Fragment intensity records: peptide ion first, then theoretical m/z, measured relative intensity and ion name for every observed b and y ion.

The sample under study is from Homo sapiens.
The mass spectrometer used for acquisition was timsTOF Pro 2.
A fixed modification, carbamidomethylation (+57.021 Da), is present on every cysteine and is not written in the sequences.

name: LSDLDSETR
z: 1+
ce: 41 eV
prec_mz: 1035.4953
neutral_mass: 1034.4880
peakList:
  276.167: 44  # y2+
  492.241: 59  # y4+
  607.268: 100  # y5+
  720.352: 56  # y6+
  760.336: 96  # b7+

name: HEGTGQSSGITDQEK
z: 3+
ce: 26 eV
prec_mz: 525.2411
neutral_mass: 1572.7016
peakList:
  267.109: 74  # b2+
  305.633: 62  # b6++
  425.178: 51  # b4+
  439.217: 44  # y8++
  482.199: 100  # b5+
  519.241: 32  # y4+
  546.762: 68  # y10++
  610.258: 68  # b6+
  620.289: 91  # y5+
  733.373: 18  # y6+
  790.394: 76  # y7+
  841.344: 40  # b9+
  877.426: 50  # y8+
  964.458: 78  # y9+

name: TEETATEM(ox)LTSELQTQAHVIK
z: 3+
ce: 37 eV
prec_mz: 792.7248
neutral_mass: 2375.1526
peakList:
  231.098: 37  # b2+
  359.265: 63  # y3+
  360.140: 95  # b3+
  461.188: 100  # b4+
  462.767: 14  # y8++
  496.324: 77  # y4+
  519.309: 15  # y9++
  532.225: 100  # b5+
  567.361: 15  # y5+
  627.346: 14  # y11++
  633.273: 53  # b6+
  677.870: 85  # y12++
  695.420: 30  # y6+
  762.315: 14  # b7+
  796.468: 44  # y7+
  807.930: 84  # y14++
  872.451: 79  # y15++
  922.975: 47  # y16++
  924.526: 56  # y8+
  958.493: 47  # y17++
  1009.017: 30  # y18++
  1037.610: 32  # y9+
  1073.538: 77  # y19++

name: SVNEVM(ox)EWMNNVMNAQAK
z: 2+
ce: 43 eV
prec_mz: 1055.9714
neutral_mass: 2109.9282
peakList:
  301.151: 33  # b3+
  346.208: 44  # y3+
  417.246: 77  # y4+
  430.193: 97  # b4+
  529.262: 100  # b5+
  531.289: 49  # y5+
  662.329: 99  # y6+
  676.297: 47  # b6+
  761.397: 15  # y7+
  805.340: 30  # b7+
  875.440: 12  # y8+
  989.483: 69  # y9+
  991.419: 25  # b8+
  1120.524: 28  # y10+
  1236.502: 14  # b10+
  1306.603: 32  # y11+

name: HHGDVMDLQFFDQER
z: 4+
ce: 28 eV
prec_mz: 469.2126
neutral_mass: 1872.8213
peakList:
  275.125: 41  # b2+
  304.162: 85  # y2+
  332.147: 58  # b3+
  396.658: 100  # b7++
  432.220: 41  # y3+
  447.173: 74  # b4+
  517.230: 71  # b9++
  546.242: 73  # b5+
  547.247: 70  # y4+
  677.282: 17  # b6+
  694.315: 36  # y5+
  792.309: 86  # b7+
  841.384: 44  # y6+

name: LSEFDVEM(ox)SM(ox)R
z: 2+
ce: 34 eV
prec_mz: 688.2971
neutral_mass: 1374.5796
peakList:
  409.186: 100  # y3+
  556.222: 84  # y4+
  592.261: 20  # b5+
  685.264: 18  # y5+
  784.333: 43  # y6+
  899.360: 46  # y7+
  1046.428: 59  # y8+
  1175.471: 18  # y9+

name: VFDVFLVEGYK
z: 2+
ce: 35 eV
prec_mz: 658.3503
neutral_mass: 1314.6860
peakList:
  247.144: 43  # b2+
  310.176: 46  # y2+
  362.171: 84  # b3+
  367.198: 46  # y3+
  461.239: 16  # b4+
  496.240: 100  # y4+
  595.309: 55  # y5+
  608.308: 39  # b5+
  708.393: 56  # y6+
  721.392: 15  # b6+
  855.461: 51  # y7+
  954.529: 28  # y8+
  1069.556: 64  # y9+
  1216.625: 25  # y10+

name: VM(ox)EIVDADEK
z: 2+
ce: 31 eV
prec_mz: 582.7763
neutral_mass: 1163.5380
peakList:
  247.111: 94  # b2+
  276.155: 100  # y2+
  376.154: 19  # b3+
  391.182: 83  # y3+
  462.219: 23  # y4+
  577.246: 81  # y5+
  588.306: 21  # b5+
  676.315: 47  # y6+
  703.333: 42  # b6+
  789.399: 42  # y7+
  918.441: 72  # y8+
  1065.477: 91  # y9+

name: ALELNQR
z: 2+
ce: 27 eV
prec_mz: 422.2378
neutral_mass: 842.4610
peakList:
  303.178: 11  # y2+
  314.171: 4  # b3+
  417.220: 43  # y3+
  530.305: 74  # y4+
  659.347: 100  # y5+
  772.431: 14  # y6+